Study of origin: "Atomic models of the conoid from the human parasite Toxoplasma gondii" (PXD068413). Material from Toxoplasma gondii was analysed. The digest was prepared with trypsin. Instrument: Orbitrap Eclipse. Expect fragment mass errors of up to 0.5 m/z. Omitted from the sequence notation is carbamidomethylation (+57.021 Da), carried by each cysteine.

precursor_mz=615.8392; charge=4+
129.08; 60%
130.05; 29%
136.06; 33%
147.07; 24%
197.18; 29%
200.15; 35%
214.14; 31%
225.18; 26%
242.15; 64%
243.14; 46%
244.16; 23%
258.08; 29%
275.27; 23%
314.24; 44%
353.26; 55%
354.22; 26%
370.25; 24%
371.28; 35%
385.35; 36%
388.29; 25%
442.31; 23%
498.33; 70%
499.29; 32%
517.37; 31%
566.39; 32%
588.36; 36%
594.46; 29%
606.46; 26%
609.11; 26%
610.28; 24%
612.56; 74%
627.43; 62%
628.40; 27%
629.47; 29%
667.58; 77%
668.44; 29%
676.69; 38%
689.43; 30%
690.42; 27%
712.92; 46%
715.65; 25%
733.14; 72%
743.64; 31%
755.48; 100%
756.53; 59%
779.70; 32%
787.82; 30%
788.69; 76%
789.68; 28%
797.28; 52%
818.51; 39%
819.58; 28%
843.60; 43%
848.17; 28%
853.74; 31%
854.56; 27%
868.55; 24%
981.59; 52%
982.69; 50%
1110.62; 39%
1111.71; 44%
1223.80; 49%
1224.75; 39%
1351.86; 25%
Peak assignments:
y1	147.07
y2	275.27
y3	388.29
y4	517.37
y5	588.36
y6	689.43
y7	818.51
y8	981.59
y9	1110.62
y10	1223.80
y10²⁺	612.56
y11	1351.86
y11²⁺	676.69
y12²⁺	733.14
y13²⁺	797.28
y14²⁺	853.74
b3	314.24
b4	385.35
b5	498.33
b6	627.43
b7	755.48
b8	868.55
y3-H2O	370.25
b2-H2O	225.18
Y immonium	136.06
b6 isotope	628.40
b7 isotope	756.53
y10 isotope	1224.75
Proposed peptides:
1) KNAALEQLQLQLEYETAELKK | secure, 99%
Modified residues: none; Formula: C109H182N28O36; Theoretical neutral mass: 2459.3272 Da; Precursor error: +0.2 ppm; Bonds covered: 18 of 20; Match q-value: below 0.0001; Source protein: Uncharacterized protein (TGME49_308860, A0A125YYN9); Residues: 304-324; Observed mass: 2459.328 Da